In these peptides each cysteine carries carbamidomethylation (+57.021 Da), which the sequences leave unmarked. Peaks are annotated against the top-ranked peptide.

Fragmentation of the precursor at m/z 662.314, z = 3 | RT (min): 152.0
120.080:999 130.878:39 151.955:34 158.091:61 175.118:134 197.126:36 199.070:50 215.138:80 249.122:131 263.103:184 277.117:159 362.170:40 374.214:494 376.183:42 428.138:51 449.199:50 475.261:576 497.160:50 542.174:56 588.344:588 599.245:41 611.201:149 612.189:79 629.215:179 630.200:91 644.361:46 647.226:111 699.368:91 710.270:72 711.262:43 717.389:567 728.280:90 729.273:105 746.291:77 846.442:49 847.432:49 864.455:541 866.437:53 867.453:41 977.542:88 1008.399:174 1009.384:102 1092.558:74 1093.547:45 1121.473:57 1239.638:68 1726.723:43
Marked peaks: 120.08 imm F | 158.09 y1-NH3 | 175.12 y1 | 197.13 LT-H2O internal | 199.07 b2-H2O | 215.14 LT internal | 249.12 FE-CO internal | 263.10 FD internal | 277.12 FE internal | 362.17 VFD internal | 374.21 y4 | 376.18 FDI internal | 428.14 b5-H2O | 449.20 SVFD internal | 475.26 y5 | 588.34 y6 | 629.22 b7-H2O | 630.20 b7-NH3 | 647.23 b7 | 717.39 y7 | 728.28 b8-H2O | 729.27 b8-NH3 | 746.29 b8 | 846.44 y8-H2O | 847.43 y8-NH3 | 864.46 y8 | 977.54 y9 | 1008.40 b10 | 1092.56 y10 | 1121.47 b11 | 1239.64 y11
Call: ESGGDNSVFDIFELTGAAR (99%)
Chemical formula: C85H129N23O32
Monoisotopic mass: 1983.9174 Da
Intensity explained: 86%
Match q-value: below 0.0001
From protein: Thrombospondin-1 (THBS1, P07996)
Position in protein: 23-41
Precursor neutral mass: 1983.920 Da
Order not fixed by the main ion series: E1-S7, G16-A18

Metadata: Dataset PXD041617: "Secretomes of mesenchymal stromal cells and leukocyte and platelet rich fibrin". Sample: Homo sapiens. Experimental condition: material: L-PRF conditioned medium; extract: conditioned medium, 3 kDa ultrafiltration. Protease: trypsin. Fragment spectra were generated by HCD and measured on LTQ Orbitrap Elite.